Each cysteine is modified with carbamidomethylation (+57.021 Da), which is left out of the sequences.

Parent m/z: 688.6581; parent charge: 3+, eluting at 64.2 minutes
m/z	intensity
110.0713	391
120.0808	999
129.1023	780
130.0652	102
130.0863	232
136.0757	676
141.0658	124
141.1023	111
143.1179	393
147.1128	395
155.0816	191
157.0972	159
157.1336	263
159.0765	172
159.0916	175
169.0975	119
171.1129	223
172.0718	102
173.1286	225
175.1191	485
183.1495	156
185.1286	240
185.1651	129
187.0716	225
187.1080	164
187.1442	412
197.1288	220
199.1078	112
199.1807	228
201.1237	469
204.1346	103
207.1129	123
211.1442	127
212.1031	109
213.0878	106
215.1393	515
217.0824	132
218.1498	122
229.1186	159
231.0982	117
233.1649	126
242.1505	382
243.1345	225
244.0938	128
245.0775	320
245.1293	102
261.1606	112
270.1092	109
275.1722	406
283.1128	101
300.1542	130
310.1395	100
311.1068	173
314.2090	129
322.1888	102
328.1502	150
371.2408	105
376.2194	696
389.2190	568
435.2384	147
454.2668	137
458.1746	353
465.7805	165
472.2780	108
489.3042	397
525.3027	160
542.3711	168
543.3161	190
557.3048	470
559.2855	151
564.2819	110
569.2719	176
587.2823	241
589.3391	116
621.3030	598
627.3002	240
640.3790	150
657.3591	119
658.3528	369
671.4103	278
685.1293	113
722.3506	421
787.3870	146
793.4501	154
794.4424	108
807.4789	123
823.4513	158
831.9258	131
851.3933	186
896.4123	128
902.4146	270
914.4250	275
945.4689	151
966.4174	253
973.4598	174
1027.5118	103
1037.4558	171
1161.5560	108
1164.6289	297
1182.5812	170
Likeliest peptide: VGEGPFPTELADETGELM[Oxidation]R
P(correct): 99%
Alternative assignments: -
Modifications: oxidation on M18
Calculated mass: 2062.9517 Da
Mass error: +0.4 ppm
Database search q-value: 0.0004
Measured neutral mass: 2062.952 Da
Fragment assignments: 175.1191 -> y1+ | 435.2384 -> y3+ | 564.2819 -> y4+ | 621.3030 -> y5+ | 722.3506 -> y6+ | 851.3933 -> y7+ | 966.4174 -> y8+ | 1037.4558 -> y9+ | 157.0972 -> b2+ | 587.2823 -> b6+ | 914.4250 -> b9+ | 1027.5118 -> b10+ | 371.2408 -> y3-CH4SO+ | 557.3048 -> y5-CH4SO+ | 658.3528 -> y6-CH4SO+ | 973.4598 -> y9-CH4SO+ | 569.2719 -> b6-H2O+ | 896.4123 -> b9-H2O+ | 129.1023 -> a2+ | 559.2855 -> a6+ | 244.0938 -> internal GEG | 300.1542 -> internal LAD | 310.1395 -> internal PTE-H2O | 328.1502 -> internal PTE | 627.3002 -> internal PTELAD | 120.0808 -> immonium F

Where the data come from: The proteins were cleaved with trypsin. The instrument in this experiment was Orbitrap Exploris 480; ions were fragmented by HCD.